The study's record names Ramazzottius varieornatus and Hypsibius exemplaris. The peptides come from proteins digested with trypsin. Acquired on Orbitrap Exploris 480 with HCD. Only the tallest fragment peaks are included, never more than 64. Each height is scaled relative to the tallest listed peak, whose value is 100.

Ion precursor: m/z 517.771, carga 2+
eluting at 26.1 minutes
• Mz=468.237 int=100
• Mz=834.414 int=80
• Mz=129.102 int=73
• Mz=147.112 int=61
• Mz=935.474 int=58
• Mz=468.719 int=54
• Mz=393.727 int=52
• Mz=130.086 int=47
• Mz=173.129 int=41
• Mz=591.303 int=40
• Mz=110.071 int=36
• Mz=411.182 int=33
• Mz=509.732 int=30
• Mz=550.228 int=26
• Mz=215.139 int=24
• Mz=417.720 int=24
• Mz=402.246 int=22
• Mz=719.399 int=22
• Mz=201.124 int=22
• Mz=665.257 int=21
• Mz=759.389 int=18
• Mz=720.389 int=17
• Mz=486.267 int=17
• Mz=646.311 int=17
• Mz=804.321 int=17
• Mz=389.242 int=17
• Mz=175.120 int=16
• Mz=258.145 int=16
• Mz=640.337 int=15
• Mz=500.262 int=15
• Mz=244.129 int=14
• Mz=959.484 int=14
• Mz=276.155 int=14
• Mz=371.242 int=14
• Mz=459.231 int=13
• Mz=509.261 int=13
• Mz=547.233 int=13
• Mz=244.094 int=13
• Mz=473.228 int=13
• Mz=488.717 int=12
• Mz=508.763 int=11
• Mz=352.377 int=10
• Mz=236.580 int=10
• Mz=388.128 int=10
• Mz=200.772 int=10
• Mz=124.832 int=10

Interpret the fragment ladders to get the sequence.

The 2+ precursor ion, m/z 517.771, has neutral mass 1033.527 Da.

y ladder from the C-terminus, baseline water + proton = 19.018:
y1 147.112: +128.094 = K
y2 276.155: +129.043 = E
y3 389.242: +113.087 = L/I
y5 591.303: +202.061 = a mass that would fit A + M, or D + S
y6 719.399: +128.096 = K
y7 834.414: +115.015 = D
y8 935.474: +101.060 = T
MH+ minus the last y ion: 99.06 = V

b series, read from the N-terminus, beginning at a proton (1.007):
b2 201.124: +200.117 = a mass that would fit L/I + S, or T + V
b ion 646.311: +445.187 = a gap (residues unknown)
b ion 759.389: +113.078 = L/I
Whole peptide (MH+, less water) minus the last b ion: 257.14 = a mass that would fit A + W, or E + K, or R + T

The steps fix VTDK{202.061}LEK, where a mass stands for residues that they leave open. Mass does not tell L from I, so L stands for either.

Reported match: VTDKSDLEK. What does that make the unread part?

202.061 Da is SD, whose residues add up to 202.059.
Whole peptide: calculated 1033.529 Da, measured 1033.527.

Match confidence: 99%
Fragment ions: 129.102 = y1-18 | 130.086 = y1-17 | 147.112 = y1 | 173.129 = a2 | 201.124 = b2 | 244.129 = int DK | 258.145 = y2-18 | 276.155 = y2 | 389.242 = y3 | 417.720 = y7^2 | 459.231 = y8-18^2 | 468.237 = y8^2 | 508.763 = precursor-18^2 | 509.261 = precursor-17^2 | 591.303 = y5 | 646.311 = b6 | 719.399 = y6 | 759.389 = b7 | 834.414 = y7 | 935.474 = y8